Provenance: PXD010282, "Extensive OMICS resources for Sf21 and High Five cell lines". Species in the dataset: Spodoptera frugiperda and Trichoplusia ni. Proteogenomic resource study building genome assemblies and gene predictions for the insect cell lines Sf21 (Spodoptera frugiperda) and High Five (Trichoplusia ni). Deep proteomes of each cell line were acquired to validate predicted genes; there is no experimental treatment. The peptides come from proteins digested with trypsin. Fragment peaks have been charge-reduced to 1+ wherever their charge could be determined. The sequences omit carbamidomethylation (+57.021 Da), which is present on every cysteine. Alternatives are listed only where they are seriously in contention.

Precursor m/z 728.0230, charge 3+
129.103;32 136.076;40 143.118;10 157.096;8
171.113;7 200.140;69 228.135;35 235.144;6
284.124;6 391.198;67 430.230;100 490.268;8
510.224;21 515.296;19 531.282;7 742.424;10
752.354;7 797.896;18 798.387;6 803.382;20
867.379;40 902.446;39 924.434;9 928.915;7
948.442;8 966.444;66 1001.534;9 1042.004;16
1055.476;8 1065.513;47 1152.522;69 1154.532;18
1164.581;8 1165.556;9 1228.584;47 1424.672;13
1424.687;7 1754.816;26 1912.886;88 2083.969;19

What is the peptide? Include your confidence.
* VGIGTCGISGKPMTEYTPGEK | 99%

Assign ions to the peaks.
129.103 [a2+], 136.076 [imm. Y], 143.118 [internal-GI-CO], 157.096 [b2+], 171.113 [internal-GI], 228.135 [internal-GIG], 284.124 [internal-PGE], 430.230 [y4+], 531.282 [y5+], 797.896 [y15++], 902.446 [b10+], 924.434 [y8+], 948.442 [y18-NH3++], 1042.004 [y20++], 1055.476 [y9+], 1152.522 [y10+], 1424.672 [y13+], 1754.816 [y16+], 1912.886 [y18+]

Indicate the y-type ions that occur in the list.
y4, y5, y8, y9, y10, y13, y15, y16, y18 and y20.

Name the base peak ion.
m/z 430.230 is due to y4+, that is, the last 4 residues (PGEK), charge 1+.

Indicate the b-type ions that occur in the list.
b2 and b10.

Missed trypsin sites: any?
No site was missed.